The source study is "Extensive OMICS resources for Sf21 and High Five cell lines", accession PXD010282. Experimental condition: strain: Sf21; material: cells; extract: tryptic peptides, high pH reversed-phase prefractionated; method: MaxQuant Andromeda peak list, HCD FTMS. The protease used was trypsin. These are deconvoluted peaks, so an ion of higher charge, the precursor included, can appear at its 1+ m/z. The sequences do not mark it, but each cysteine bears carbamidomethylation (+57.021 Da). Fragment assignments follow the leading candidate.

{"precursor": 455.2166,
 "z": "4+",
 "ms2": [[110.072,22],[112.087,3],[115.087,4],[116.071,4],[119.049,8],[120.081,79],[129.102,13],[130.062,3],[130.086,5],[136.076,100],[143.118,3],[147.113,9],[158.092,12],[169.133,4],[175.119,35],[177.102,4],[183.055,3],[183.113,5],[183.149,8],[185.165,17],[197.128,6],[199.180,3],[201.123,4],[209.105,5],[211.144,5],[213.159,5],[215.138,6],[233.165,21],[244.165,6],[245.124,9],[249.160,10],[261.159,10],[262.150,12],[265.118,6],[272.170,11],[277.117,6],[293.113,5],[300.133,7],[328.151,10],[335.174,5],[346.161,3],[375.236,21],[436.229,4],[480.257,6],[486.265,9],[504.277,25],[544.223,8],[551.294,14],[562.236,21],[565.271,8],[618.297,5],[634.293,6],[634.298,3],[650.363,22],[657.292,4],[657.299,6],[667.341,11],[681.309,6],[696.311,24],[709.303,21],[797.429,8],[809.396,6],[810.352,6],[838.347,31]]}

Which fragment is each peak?
imm H: 110.072
imm R-17: 112.087
imm F: 120.081
imm Y: 136.076
y1-17: 158.092
y1: 175.119
internal LS-18: 183.113
internal LS: 201.123
b2: 209.105
y2-17: 245.124
y2: 262.150
internal YE-28: 265.118
internal EF: 277.117
internal YE: 293.113
b3-18: 328.151
b3: 346.161
y3: 375.236
y4-18: 486.265
y4: 504.277
b5-18: 544.223
b5: 562.236
y5: 667.341
a6: 681.309
b6: 709.303
a7: 810.352
b7: 838.347

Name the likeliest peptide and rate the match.
1) HAHSEFEVDVYELSR (prob. 0.99)

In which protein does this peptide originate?
DNA helicase (LOC118267387, A0A9R0D1R2, Spodoptera frugiperda), residues 1281 to 1295; it is shared, with other genes numbering 1.

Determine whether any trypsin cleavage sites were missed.
It has none.